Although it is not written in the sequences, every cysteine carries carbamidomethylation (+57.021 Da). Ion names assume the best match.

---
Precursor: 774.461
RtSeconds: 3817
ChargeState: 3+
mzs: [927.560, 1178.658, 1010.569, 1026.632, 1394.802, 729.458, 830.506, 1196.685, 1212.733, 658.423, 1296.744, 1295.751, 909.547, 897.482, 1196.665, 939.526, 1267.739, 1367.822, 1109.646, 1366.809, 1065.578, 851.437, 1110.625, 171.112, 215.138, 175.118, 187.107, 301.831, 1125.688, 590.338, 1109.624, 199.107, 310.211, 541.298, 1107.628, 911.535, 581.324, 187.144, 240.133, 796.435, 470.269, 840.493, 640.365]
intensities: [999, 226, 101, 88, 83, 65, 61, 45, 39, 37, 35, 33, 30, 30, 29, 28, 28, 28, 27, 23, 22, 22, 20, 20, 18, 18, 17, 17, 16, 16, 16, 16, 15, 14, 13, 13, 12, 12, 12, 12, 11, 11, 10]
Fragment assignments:
| m/z | ion |
|---|---|
| 171.112 | int AV |
| 175.118 | y1 |
| 187.107 | int VS |
| 187.144 | a2 |
| 199.107 | int PT |
| 215.138 | b2 |
| 310.211 | b3-H2O |
| 470.269 | b8^2+ |
| 541.298 | int PTASAL |
| 658.423 | y6 |
| 729.458 | y7 |
| 830.506 | y8 |
| 909.547 | y9-H2O |
| 911.535 | a8 |
| 927.560 | y9 |
| 939.526 | b8 |
| 1010.569 | b9 |
| 1026.632 | y10 |
| 1109.646 | b10 |
| 1125.688 | y11 |
| 1178.658 | b11-H2O |
| 1196.665 | b11 |
| 1212.733 | y12 |
| 1267.739 | a12 |
| 1295.751 | b12 |
| 1296.744 | b12 isotope |
| 1366.809 | a13 |
| 1367.822 | a13 isotope |
| 1394.802 | b13 |
Ranking: {"LTIQNR(+14.02)QAAVSVVPTASALVIR": "85%"}
Modifications: methylation on R6
Theoretical neutral mass: 2320.3591 Da
Matched intensity: 89%
Backbone bonds with an ion: 11 of 21
Protein's organism: Sordaria macrospora
Observed mass: 2320.361 Da
Residues whose order the peaks leave open: L1-T2, I3-A8, S17-I21

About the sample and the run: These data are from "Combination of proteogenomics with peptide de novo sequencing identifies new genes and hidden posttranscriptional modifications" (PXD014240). In terms of species, the sample is from Sordaria macrospora. Conditions of this sample: strain: R19027 (wild type); genotype: wild type; genome: PRJNA391581; material: mycelium; time: 7 days; medium: BMM liquid medium; method: trypsin digestion, pH 8. Peptides were produced with trypsin as the protease.